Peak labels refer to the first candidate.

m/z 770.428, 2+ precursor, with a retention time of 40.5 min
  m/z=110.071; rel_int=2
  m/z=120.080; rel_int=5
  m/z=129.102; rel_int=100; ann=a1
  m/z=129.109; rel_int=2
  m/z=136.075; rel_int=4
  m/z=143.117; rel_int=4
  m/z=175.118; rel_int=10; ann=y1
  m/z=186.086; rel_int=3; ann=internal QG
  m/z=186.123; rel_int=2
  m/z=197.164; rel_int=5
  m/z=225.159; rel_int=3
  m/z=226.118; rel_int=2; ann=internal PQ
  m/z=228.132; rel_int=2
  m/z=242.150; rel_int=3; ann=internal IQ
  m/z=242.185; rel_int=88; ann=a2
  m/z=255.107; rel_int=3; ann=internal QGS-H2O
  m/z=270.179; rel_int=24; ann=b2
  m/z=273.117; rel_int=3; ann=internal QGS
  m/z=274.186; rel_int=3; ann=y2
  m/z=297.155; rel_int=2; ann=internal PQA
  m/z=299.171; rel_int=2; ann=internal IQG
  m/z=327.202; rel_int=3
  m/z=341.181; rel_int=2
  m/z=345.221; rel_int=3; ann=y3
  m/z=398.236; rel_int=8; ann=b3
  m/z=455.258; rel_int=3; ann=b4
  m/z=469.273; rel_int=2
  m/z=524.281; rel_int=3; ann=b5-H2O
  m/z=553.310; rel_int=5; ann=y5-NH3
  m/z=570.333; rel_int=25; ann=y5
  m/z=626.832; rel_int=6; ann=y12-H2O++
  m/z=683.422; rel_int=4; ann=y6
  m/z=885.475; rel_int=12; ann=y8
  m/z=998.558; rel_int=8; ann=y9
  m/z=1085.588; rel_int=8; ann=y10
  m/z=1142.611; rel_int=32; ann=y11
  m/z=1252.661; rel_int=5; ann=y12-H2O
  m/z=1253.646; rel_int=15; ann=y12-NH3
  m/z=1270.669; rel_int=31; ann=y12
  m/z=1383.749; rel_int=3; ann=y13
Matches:
1. [+57.0215]-VIQGSLDSLPQAVR: 0.75
Precursor neutral mass: 1538.841 Da

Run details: Sample details: material: liver. Digestion protease: trypsin. Fragmentation: HCD.